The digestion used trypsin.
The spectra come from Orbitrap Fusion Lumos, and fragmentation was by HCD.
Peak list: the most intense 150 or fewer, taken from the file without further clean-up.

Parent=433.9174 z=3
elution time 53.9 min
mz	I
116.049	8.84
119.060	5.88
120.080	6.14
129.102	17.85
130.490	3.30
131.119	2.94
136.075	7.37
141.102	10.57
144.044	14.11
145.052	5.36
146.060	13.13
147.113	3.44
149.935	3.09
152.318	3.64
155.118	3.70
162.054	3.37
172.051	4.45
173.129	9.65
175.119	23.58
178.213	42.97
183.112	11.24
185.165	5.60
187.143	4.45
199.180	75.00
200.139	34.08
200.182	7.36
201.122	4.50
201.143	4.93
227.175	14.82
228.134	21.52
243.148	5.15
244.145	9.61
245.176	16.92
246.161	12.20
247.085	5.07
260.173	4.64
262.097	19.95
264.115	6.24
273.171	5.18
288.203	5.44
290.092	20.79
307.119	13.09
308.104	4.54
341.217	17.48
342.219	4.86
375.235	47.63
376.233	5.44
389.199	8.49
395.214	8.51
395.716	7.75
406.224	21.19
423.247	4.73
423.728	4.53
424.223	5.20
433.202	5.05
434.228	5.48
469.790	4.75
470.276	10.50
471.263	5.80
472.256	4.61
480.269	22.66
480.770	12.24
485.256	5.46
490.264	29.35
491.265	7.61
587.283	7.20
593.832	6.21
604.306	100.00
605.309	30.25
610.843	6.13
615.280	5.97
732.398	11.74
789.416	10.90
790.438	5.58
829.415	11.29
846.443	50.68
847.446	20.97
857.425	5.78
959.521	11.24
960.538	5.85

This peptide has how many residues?
Residue count: 10.

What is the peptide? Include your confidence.
LLNLK[+114.0429]NDSLR
Assignment confidence: 99%

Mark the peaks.
175.12 -> y1, 288.20 -> y2, 375.24 -> y3, 490.26 -> y4, 604.31 -> y5, 846.44 -> y6, 423.73 -> y6^2, 959.52 -> y7, 480.27 -> y7^2, 593.83 -> y9^2, 227.18 -> b2, 341.22 -> b3, 472.26 -> y4-H2O, 587.28 -> y5-NH3, 829.42 -> y6-NH3, 471.26 -> y7-H2O^2, 199.18 -> a2, 173.13 -> int SL-CO, 183.11 -> int SL-H2O, 200.14 -> int LN-CO, 201.12 -> int SL, 228.13 -> int LN, 470.28 -> int NLK[+114.0429], 200.18 -> a2 M+1, 201.14 -> int LN-CO M+1, 342.22 -> b3 M+1, 480.77 -> y7^2 M+1, 491.27 -> y4 M+1, 605.31 -> y5 M+1, 847.45 -> y6 M+1

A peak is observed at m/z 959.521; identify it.
mz=959.521; ion=y7; description=the last 7 residues (LKNDSLR), charge 1+

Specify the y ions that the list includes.
y1, y2, y3, y4, y5, y6, y7 and y9.